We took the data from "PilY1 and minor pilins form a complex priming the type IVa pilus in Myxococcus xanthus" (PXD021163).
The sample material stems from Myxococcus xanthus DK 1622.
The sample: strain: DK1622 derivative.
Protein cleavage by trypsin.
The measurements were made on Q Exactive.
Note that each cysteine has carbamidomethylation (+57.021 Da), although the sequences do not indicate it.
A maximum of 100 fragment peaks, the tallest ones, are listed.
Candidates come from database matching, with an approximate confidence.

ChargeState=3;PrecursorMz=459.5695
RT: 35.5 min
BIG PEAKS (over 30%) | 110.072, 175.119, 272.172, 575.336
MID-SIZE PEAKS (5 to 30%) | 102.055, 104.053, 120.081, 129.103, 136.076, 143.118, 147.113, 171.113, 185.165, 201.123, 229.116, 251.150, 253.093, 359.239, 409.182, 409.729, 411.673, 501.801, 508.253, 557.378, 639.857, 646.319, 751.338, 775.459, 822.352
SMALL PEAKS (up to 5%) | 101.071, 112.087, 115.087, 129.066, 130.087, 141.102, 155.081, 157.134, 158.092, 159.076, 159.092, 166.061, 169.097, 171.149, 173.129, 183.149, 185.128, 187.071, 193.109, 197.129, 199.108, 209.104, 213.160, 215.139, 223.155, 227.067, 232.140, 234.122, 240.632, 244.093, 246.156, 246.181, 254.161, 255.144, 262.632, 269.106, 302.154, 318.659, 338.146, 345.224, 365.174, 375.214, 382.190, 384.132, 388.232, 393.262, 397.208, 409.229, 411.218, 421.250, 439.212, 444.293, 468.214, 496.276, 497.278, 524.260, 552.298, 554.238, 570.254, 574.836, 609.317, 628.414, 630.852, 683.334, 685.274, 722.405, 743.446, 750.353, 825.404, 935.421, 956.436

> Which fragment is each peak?
272.172 is y2, 110.072 is H immonium, 175.119 is y1, 143.118 is a2, 171.113 is b2, 104.053 is M immonium, 439.212 is int(IHMG), 158.092 is y1-NH3, 609.317 is b6, 255.144 is y2-NH3, 722.405 is b7, 112.087 is R-NH3 immonium, 825.404 is y7, 365.174 is y9 3+, 956.436 is y8, 384.132 is int(MHD), 552.298 is b5, 524.260 is y4, 262.632 is y4 2+, 382.190 is int(IHM), 254.161 is y2-H2O, 302.154 is int(MGI)

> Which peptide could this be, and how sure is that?
1) AVIHMGIMHDPR - 99%